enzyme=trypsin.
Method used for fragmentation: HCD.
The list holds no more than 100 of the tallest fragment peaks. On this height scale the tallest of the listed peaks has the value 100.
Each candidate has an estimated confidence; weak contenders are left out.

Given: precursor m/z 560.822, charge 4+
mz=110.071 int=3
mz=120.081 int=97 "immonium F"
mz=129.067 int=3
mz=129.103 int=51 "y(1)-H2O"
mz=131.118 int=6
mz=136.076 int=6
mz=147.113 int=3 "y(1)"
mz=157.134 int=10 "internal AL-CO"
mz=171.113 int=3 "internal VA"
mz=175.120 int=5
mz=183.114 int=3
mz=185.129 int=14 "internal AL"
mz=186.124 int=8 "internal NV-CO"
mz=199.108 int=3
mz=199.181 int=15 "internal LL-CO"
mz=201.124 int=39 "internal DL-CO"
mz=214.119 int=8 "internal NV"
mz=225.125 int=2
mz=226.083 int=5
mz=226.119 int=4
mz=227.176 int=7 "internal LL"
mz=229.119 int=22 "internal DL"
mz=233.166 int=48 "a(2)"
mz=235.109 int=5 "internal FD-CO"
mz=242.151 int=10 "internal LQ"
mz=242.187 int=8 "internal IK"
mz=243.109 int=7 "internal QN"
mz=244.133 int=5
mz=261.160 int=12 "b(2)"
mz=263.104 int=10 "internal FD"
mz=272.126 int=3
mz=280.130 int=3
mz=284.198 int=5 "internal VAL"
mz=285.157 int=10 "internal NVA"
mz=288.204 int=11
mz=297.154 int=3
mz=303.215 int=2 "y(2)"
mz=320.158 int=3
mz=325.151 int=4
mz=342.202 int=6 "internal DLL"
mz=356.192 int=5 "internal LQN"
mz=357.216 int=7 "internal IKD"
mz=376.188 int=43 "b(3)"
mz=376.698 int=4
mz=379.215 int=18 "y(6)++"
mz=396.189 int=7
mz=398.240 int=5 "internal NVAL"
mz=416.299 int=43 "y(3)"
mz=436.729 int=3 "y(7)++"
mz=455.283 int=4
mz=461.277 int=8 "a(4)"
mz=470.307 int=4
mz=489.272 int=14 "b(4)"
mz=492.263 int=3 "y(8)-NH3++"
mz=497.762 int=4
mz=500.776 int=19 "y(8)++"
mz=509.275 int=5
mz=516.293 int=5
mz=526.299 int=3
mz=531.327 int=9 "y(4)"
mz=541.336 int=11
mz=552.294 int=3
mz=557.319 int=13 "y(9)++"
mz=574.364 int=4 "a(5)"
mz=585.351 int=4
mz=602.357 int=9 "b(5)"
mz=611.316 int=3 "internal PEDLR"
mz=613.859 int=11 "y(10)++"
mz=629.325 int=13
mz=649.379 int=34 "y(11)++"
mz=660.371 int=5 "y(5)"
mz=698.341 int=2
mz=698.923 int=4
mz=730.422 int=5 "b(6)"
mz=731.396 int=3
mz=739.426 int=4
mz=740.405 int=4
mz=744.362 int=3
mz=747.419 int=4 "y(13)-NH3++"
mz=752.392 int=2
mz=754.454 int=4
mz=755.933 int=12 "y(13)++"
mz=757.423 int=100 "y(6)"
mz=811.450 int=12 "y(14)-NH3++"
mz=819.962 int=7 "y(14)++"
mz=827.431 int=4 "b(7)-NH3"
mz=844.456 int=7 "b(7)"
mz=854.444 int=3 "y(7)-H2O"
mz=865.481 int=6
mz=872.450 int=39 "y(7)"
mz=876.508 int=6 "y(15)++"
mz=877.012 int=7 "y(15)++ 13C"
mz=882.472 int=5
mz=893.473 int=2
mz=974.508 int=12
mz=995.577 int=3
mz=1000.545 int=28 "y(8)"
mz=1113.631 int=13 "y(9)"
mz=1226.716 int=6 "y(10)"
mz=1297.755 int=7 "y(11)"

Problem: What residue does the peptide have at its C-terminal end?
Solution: It is lysine (K).

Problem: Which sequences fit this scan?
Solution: LFDLLQNVALIKDPEDLRK
Match probability: 99%

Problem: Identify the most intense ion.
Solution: m/z 757.423 is y(6): the last 6 residues (PEDLRK), charge 1+.